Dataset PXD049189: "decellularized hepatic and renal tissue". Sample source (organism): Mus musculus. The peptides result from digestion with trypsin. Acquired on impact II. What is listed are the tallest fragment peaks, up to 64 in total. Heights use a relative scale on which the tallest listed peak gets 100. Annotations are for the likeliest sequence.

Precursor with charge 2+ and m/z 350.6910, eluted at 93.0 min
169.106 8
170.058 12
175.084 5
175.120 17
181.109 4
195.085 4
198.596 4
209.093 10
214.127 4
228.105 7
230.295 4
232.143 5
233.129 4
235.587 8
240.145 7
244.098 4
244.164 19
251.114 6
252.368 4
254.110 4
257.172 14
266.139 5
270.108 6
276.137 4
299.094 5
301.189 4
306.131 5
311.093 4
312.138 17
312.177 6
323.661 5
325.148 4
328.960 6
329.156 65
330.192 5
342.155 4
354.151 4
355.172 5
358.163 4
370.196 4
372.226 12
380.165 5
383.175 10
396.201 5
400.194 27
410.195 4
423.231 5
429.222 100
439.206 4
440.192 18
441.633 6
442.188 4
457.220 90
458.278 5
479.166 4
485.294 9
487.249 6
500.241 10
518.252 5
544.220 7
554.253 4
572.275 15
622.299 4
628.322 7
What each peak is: 244.164 (y2 +PK), 301.189 (y3 +G), 372.226 (y4 +A), 487.249 (y5 +D), 214.127 (b2 +RG), 329.156 (b3 +D), 400.194 (b4 +A), 457.220 (b5 +G), 439.206 (b5-H2O), 440.192 (b5-NH3), 429.222 (a5)
Candidate: RGDAGPK
Conf.: likely
Neutral mass: 699.367 Da